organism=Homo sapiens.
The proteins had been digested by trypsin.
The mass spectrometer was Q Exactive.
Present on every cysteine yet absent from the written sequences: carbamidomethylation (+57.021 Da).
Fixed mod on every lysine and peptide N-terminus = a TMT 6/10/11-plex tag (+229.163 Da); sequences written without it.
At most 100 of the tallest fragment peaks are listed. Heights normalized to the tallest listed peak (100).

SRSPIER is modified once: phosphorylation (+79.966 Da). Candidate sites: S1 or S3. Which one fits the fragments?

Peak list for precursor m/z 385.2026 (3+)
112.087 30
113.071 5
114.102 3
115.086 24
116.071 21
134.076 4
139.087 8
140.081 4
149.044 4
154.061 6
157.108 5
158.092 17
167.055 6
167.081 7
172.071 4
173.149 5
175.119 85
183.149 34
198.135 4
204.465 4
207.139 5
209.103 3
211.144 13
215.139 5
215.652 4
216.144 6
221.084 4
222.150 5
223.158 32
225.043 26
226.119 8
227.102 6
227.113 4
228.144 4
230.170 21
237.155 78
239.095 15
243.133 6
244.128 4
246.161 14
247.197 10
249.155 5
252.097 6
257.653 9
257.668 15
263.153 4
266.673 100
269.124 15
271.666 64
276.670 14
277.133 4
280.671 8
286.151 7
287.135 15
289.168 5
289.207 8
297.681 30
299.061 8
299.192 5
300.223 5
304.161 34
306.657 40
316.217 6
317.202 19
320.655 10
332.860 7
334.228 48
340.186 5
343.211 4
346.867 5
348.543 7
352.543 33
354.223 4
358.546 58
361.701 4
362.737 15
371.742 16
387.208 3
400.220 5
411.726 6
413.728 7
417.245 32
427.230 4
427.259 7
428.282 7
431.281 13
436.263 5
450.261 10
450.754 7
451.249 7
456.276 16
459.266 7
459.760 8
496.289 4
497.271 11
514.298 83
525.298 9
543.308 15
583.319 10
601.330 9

Localized to S3: SRS(+79.97)PIER. Placement on S3 fits b2(2+) at 237.155 and b1 at 317.202; placement on S1 does not.

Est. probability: 0.99
Fragment assignments: {"175.119": "y1", "304.161": "y2", "417.245": "y3", "514.298": "y4", "257.653": "y4(2+)", "317.202": "b1", "237.155": "b2(2+)", "320.655": "b3(2+)", "157.108": "y1-H2O", "158.092": "y1-NH3", "286.151": "y2-H2O", "287.135": "y2-NH3", "400.220": "y3-NH3", "496.289": "y4-H2O", "497.271": "y4-NH3", "583.319": "y5-H3PO4", "456.276": "b2-NH3", "271.666": "b3-H3PO4(2+)", "289.207": "a1", "352.543": "parent-H3PO4(3+)", "340.186": "int. PIE", "112.087": "imm. R-NH3", "230.170": "intact tag"}